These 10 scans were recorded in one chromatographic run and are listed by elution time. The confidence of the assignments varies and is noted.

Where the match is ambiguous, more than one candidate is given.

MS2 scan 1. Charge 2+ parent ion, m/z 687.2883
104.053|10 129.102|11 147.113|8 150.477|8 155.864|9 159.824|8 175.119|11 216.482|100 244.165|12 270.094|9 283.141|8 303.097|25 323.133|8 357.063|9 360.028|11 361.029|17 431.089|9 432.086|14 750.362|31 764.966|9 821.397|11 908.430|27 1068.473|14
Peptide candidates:
  SSMC[+57.0215]SAPSSSSSAK (strong)
Matched peaks:
104.053  imm. M
129.102  y1-H2O
147.113  y1
750.362  y8
821.397  y9
908.430  y10

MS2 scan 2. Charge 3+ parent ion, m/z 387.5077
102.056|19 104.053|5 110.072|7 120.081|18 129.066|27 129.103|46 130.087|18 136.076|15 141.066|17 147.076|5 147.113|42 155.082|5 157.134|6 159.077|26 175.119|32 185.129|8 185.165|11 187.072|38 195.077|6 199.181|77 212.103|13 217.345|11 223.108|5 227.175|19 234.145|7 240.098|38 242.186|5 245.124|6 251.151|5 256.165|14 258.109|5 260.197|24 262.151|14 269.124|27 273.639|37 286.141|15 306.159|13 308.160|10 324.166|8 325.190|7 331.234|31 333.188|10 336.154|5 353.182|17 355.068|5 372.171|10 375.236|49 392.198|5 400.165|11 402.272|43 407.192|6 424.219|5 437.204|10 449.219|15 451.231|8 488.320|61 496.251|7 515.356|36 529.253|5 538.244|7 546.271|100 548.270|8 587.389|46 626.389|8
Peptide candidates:
  DKSYETMMR (strong)
Matched peaks:
102.056  imm. E
104.053  imm. M
136.076  imm. Y
175.119  y1
306.159  y2
437.204  y3
538.244  y4

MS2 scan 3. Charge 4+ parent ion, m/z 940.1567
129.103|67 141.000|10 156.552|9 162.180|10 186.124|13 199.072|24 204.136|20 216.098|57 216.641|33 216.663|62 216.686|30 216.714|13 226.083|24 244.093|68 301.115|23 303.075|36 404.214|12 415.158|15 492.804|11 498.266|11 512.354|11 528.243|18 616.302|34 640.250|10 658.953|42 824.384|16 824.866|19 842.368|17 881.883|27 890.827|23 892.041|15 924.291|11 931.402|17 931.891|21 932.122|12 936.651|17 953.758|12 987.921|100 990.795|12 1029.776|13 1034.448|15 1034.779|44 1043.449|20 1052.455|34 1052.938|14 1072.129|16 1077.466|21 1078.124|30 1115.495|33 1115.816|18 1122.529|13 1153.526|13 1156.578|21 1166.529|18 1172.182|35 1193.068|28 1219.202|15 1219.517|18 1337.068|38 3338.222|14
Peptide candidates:
  NEGNLENEGKPEDEVEPDDEGKSDEEEKPDAEGK (strong)
Matched peaks:
129.103  y1-H2O
186.124  y2-H2O
204.136  y2
216.098  a2
226.083  b2-H2O
244.093  b2
301.115  b3
404.214  y4
415.158  b4
528.243  b5
616.302  y6
640.250  b6-NH3
658.953  y18 3+
824.384  y15 2+
881.883  y16 2+
931.891  b17-H2O 2+
987.921  y18 2+
1034.448  y28 3+
1034.779  y28 3+ iso1
1043.449  y19-H2O 2+
1052.455  y19 2+
1077.466  y29 3+
1172.182  y32 3+
1337.068  y24 2+

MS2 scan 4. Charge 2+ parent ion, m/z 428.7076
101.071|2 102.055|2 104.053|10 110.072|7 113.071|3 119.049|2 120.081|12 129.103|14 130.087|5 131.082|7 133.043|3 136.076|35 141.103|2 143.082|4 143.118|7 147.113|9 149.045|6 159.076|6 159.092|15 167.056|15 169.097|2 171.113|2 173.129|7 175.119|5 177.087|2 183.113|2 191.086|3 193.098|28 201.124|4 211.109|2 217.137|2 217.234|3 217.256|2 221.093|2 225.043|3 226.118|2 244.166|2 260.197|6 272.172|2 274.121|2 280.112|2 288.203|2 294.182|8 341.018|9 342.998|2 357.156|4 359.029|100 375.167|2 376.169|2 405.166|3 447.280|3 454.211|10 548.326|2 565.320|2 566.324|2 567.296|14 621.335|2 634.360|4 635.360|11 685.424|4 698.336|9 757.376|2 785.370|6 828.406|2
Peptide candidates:
  ASMLC[+57.0215]FK (very strong)
Matched peaks:
104.053  imm. M
120.081  imm. F
129.103  y1-H2O
130.087  y1-NH3
131.082  a2
133.043  imm. C(cam)
147.113  y1
159.076  b2
294.182  y2
405.166  int. MLC[+57.0215]
454.211  y3
567.296  y4
698.336  y5
785.370  y6

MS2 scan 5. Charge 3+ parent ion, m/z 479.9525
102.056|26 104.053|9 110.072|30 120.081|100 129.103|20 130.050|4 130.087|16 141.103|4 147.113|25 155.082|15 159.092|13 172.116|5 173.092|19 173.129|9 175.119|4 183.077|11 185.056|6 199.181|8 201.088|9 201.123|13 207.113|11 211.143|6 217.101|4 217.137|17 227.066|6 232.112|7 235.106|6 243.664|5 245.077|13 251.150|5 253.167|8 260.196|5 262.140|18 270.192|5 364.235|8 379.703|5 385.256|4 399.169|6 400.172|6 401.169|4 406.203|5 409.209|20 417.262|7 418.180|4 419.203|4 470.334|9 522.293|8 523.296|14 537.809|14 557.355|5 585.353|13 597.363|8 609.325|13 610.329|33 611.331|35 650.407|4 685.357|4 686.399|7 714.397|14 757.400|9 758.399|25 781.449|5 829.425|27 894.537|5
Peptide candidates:
  MLSLVLMHKPLR (strong)
Matched peaks:
104.053  imm. M
110.072  imm. H
175.119  y1
217.137  a2
270.192  y2-H2O
385.256  y3
597.363  y10 2+
650.407  y5
781.449  y6
894.537  y7

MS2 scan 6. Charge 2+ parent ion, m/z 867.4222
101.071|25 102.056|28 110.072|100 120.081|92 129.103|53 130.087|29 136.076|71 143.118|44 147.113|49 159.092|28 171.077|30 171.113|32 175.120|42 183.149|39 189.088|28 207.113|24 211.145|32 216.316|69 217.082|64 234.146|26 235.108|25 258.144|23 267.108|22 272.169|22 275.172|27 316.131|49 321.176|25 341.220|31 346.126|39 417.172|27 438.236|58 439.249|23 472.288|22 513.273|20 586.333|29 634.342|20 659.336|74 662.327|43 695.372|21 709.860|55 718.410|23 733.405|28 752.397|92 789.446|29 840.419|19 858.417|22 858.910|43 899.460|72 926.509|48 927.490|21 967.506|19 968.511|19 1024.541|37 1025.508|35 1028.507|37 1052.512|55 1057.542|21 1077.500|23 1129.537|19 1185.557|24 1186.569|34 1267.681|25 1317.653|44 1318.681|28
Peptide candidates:
  WETPYMHALAAAASSK (very strong)
Matched peaks:
102.056  imm. E
110.072  imm. H
129.103  y1-H2O
130.087  y1-NH3
136.076  imm. Y
147.113  y1
159.092  imm. W
234.146  y2
316.131  b2
321.176  y3
417.172  b3
659.336  y13 2+
709.860  y14 2+
718.410  y8
789.446  y9
858.417  precursor-H2O 2+
858.910  precursor-NH3 2+
926.509  y10
1057.542  y11
1317.653  y13

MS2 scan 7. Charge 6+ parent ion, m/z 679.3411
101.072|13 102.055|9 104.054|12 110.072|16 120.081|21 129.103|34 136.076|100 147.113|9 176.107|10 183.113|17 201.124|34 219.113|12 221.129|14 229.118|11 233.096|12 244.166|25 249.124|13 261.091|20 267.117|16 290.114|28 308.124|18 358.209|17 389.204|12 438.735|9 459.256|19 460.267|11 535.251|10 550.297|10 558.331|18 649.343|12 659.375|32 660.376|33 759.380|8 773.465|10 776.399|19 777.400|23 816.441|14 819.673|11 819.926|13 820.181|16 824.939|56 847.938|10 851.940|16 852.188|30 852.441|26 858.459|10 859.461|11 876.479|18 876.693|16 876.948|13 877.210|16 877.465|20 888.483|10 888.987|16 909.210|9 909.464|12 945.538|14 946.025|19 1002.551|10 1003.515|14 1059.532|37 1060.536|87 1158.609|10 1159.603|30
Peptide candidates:
  GSYMEVEDNRSQVETDDLILKPGVVHVIDVDRGEEK (strong)
Matched peaks:
101.072  imm. Q
102.055  imm. E
104.054  imm. M
110.072  imm. H
129.103  y1-H2O
136.076  imm. Y
147.113  y1
290.114  b3-H2O
308.124  b3
550.297  y15 3+
816.441  y22 3+
824.939  y15 2+
859.461  y23 3+
888.987  y16 2+
945.538  y17 2+
1060.536  y9
1159.603  y10

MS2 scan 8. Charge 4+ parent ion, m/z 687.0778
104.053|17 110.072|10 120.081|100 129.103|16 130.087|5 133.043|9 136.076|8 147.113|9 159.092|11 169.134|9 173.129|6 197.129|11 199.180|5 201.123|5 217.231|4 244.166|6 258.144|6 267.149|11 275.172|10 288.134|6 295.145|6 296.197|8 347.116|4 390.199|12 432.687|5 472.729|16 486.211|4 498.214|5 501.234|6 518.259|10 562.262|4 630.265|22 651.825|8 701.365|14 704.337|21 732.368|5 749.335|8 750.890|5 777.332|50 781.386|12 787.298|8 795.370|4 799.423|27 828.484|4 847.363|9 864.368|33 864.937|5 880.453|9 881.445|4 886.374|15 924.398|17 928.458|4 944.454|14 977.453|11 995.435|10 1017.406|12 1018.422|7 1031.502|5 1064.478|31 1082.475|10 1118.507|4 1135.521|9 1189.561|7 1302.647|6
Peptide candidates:
  SSVHSEC[+57.0215]VMMPVVLGDHVSSSTFPR (strong)
Matched peaks:
104.053  imm. M
110.072  imm. H
120.081  imm. F
133.043  imm. C(cam)
296.197  int. PVV
651.825  y12 2+
701.365  y13 2+
750.890  y14 2+
781.386  y7
787.298  b7
799.423  y15 2+
864.937  y16 2+
880.453  y8
886.374  b8
1017.406  b9
1189.561  y11
1302.647  y12

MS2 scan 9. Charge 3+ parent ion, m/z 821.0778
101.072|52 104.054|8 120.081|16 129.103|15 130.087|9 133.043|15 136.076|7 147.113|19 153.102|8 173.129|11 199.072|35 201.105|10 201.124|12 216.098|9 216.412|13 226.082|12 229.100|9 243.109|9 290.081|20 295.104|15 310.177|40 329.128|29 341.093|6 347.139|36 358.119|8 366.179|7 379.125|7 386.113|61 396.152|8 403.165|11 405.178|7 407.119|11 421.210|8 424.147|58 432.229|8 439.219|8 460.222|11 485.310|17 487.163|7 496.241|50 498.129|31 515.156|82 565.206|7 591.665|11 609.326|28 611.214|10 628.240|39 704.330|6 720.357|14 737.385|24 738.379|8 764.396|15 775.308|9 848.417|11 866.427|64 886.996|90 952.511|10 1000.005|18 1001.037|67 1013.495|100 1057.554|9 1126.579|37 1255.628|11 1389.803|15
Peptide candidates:
  VTFDPTSSYTLEDLKPDTLYR (weak)
Matched peaks:
120.081  imm. F
136.076  imm. Y
173.129  a2
201.124  b2
764.396  y6
848.417  y14-H2O 2+
1000.005  y17 2+
Apparently also in the isolation window: MSQLPMPGGTAPSPLRPWAPQIK [z=3] - y1 147.113, b3 347.139, b4 460.222, y4 485.310, y12 1389.803

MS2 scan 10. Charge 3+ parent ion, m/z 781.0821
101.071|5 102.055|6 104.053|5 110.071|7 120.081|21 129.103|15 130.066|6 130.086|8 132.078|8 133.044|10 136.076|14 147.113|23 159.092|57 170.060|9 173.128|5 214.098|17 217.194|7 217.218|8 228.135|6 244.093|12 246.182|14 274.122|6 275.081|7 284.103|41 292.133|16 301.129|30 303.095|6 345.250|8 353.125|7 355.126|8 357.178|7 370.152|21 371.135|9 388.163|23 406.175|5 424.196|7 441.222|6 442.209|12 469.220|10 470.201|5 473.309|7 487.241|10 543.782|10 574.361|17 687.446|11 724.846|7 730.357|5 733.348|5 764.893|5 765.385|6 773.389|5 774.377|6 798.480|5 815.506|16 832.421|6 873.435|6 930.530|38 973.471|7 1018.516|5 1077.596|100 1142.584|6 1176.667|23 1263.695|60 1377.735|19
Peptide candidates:
  VLHEEHVELLMEEFAFLKK (strong)
Matched peaks:
102.055  imm. E
104.053  imm. M
110.071  imm. H
120.081  imm. F
129.103  y1-H2O
130.086  y1-NH3
147.113  y1
487.241  b8 2+
543.782  b9 2+
730.357  b12 2+
973.471  b8
1142.584  y9

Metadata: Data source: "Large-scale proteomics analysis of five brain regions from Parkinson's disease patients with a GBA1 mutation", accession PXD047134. Sample: Homo sapiens. Experimental condition: material: brain tissue; clinical group: idiopathic Parkinson's disease. Proteins were digested with trypsin. Recorded with HCD fragmentation (instrument: Q Exactive HF).